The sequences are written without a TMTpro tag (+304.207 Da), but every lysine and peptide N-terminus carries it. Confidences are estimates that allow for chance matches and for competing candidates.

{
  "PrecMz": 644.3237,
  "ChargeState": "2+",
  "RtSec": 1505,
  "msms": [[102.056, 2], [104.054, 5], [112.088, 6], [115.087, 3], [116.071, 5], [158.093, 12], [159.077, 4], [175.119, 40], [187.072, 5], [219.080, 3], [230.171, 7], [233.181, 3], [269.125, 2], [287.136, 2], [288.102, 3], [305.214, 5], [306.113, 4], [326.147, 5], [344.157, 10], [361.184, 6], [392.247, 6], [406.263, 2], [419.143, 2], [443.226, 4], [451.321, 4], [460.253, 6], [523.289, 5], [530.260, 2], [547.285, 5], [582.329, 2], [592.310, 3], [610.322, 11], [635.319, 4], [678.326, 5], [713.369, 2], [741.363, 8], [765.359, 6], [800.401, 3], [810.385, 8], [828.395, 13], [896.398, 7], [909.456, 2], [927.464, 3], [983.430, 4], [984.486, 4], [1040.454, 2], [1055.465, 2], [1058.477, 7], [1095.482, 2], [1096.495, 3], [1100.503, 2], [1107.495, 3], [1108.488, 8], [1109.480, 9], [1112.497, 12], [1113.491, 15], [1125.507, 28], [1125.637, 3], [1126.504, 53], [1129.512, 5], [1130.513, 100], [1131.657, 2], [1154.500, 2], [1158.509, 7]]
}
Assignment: SMSMSVGER
Confidence in the match: 99%
Modifications: only the fixed ones
Formula: C45[13C]7H91N13[15N]2O18S2
Monoisotopic mass: 1286.6283 Da
Precursor error: +3.5 ppm
Intensity explained: 39%
Backbone bonds with an ion: 8 of 8
Neutral mass: 1286.633 Da
Order not fixed by the main ion series: none
Matched peaks: [(175.119, "y1"), (361.184, "y3"), (460.253, "y4"), (547.285, "y5"), (678.326, "y6"), (765.359, "y7"), (896.398, "y8"), (392.247, "b1"), (523.289, "b2"), (610.322, "b3"), (741.363, "b4"), (828.395, "b5"), (927.464, "b6"), (984.486, "b7"), (158.093, "y1-NH3"), (287.136, "y2-NH3"), (344.157, "y3-NH3"), (443.226, "y4-NH3"), (530.260, "y5-NH3"), (592.310, "b3-H2O"), (810.385, "b5-H2O"), (909.456, "b6-H2O"), (582.329, "a3"), (713.369, "a4"), (800.401, "a5"), (635.319, "precursor-H2O 2+"), (288.102, "int. SMS-H2O"), (306.113, "int. SMS"), (102.056, "Imm-E"), (104.054, "Imm-M"), (112.088, "Imm-R-NH3"), (305.214, "intact tag")]

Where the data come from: Species: Mus musculus. Sample conditions: run type: fraction series; material: liver; fraction: 31. Proteolysis was carried out with trypsin. Spectra were recorded on Orbitrap Exploris 480 using HCD fragmentation.